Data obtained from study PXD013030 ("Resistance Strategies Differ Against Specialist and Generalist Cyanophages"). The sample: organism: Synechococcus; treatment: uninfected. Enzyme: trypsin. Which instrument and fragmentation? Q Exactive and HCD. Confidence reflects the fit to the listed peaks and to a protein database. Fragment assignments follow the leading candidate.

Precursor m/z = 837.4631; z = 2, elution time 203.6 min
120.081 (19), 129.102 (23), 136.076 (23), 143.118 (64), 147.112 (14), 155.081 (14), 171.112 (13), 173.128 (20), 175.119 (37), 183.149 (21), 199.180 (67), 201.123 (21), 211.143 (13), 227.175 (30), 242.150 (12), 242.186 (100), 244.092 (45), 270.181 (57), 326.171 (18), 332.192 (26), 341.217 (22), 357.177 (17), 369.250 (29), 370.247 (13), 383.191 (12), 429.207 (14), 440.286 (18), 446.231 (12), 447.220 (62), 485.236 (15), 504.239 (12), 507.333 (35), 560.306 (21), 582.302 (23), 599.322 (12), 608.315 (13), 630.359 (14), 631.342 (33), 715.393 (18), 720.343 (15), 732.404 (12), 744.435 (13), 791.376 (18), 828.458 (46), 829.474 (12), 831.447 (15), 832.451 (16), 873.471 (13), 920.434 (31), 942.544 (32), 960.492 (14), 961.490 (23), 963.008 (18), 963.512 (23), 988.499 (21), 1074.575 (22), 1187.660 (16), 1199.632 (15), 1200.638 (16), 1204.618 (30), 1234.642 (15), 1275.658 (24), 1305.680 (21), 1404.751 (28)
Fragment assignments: y1-H2O 129.102; Y immonium 136.076; a1 143.118; y1 147.112; b1 171.112; int(AIG) 242.150; a2 242.186; b2 270.181; b3 369.250; b4 440.286; prec-H2O^2 828.458; y11 1234.642; y12 1305.680; y13 1404.751
Shortlist:
- (cam)-LVVAYEPIWAIGTGK	90%
Calculated mass: 1672.9188 Da
Share of listed intensity explained: 30%
Observed mass: 1672.912 Da